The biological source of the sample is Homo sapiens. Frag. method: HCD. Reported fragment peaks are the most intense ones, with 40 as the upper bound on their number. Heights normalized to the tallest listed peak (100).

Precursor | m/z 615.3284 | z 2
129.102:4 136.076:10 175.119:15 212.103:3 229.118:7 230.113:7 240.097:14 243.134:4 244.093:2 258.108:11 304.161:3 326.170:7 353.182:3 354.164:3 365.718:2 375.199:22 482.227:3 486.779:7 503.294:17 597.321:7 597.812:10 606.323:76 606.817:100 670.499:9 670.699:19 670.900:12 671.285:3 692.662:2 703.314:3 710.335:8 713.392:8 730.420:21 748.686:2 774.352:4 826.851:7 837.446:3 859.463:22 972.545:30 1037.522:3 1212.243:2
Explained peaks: y(1) (175.12), y(2) (304.16), y(3) (375.20), y(4) (503.29), y(6) (730.42), y(6)++ (365.72), y(7) (859.46), y(8) (972.55), y(8)++ (486.78), b(2) (258.11), y(6)-NH3 (713.39), b(2)-H2O (240.10), b(3)-H2O (353.18), b(3)-NH3 (354.16), b(4)-H2O (482.23), b(6)-NH3 (710.34), b(7)-H2O (837.45), b(9)-H2O (1037.52), a(2) (230.11), parent-H2O++ (606.32), parent-NH3++ (606.82), EI internal (243.13), EN internal (244.09)
Proposed peptides:
#1 QEIENLKAER (very high)
PTMs: none | Chemical formula: C51H88N16O19 | Bond coverage: 7 of 9 | Source protein: Coiled-coil domain-containing protein 93 (CCDC93, Q567U6) | Species: Homo sapiens | Observed mass: 1228.642 Da